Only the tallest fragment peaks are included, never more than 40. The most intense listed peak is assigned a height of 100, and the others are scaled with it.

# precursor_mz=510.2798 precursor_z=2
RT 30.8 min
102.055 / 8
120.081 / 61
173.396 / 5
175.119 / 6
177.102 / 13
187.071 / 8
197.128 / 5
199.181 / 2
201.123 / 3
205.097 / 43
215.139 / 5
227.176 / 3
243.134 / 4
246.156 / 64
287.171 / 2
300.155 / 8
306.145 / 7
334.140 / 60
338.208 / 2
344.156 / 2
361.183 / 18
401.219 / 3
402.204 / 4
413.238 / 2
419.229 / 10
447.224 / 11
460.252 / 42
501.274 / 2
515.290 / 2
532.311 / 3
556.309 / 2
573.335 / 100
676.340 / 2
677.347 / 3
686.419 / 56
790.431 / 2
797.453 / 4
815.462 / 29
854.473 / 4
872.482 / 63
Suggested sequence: FGEILVDAR
Match confidence: 99%
Mods: none
Chemical formula: C46H74N12O14
Share of listed intensity explained: 95%
Cleavages seen: 8 of 8
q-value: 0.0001
From protein: Phosphoglycerate kinase (pgk, A0A0D8FUS2)
Precursor neutral mass: 1018.545 Da
Order not shown by the fragments: none
Fragment assignments: 175.119 is y1 +R, 246.156 is y2 +A, 361.183 is y3 +D, 460.252 is y4 +V, 573.335 is y5 +L, 287.171 is y5^2+, 686.419 is y6 +I, 815.462 is y7 +E, 872.482 is y8 +G, 205.097 is b2 +FG, 334.140 is b3 +E, 447.224 is b4 +I, 344.156 is y3-17, 556.309 is y5-17, 797.453 is y7-18, 854.473 is y8-18, 177.102 is a2, 306.145 is a3, 419.229 is a4, 501.274 is prec-18^2+, 187.071 is GE internal, 199.181 is IL-28 internal, 215.139 is EI-28 internal, 227.176 is IL internal, 243.134 is EI internal, 300.155 is GEI internal, 413.238 is GEIL internal, 102.055 is E immonium, 120.081 is F immonium

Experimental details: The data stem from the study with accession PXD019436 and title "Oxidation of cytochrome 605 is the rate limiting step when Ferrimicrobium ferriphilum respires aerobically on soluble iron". The sample analysed here came from Ferrimicrobium acidiphilum DSM 19497. Peptides were generated by digestion with trypsin. The peptide ions were fragmented by HCD; the mass spectrometer was Orbitrap Fusion.